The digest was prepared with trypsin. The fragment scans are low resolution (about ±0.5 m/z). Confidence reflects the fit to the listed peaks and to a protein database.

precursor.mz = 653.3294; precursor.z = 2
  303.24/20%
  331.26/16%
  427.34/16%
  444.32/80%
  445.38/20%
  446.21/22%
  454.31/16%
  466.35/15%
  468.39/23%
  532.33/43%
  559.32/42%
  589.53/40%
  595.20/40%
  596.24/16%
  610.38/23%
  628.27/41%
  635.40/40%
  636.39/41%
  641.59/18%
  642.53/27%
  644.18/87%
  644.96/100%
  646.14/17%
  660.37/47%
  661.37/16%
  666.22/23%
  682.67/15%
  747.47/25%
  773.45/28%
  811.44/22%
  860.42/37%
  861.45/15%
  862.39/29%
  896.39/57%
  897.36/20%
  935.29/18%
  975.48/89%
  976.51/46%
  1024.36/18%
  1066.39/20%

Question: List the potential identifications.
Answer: SSGVDSITDPISK - 99%

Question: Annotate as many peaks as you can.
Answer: 303.24 [a4]; 331.26 [b4]; 427.34 [y4-NH3]; 444.32 [y4]; 445.38 [y4 isotope]; 446.21 [b5]; 559.32 [y5]; 628.27 [b7-H2O]; 644.18 [precursor-H2O++]; 660.37 [y6]; 661.37 [y6 isotope]; 747.47 [b8]; 773.45 [y7]; 860.42 [y8]; 861.45 [y8 isotope]; 862.39 [b9]; 975.48 [y9]; 976.51 [y9 isotope]

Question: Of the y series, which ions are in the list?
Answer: y4, y5, y6, y7, y8 and y9.

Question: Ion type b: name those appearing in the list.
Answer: b4, b5, b8 and b9.

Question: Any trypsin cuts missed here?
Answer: Missed cleavages: none.

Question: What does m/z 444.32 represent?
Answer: m/z 444.32 is y4: the last 4 residues (PISK), charge 1+.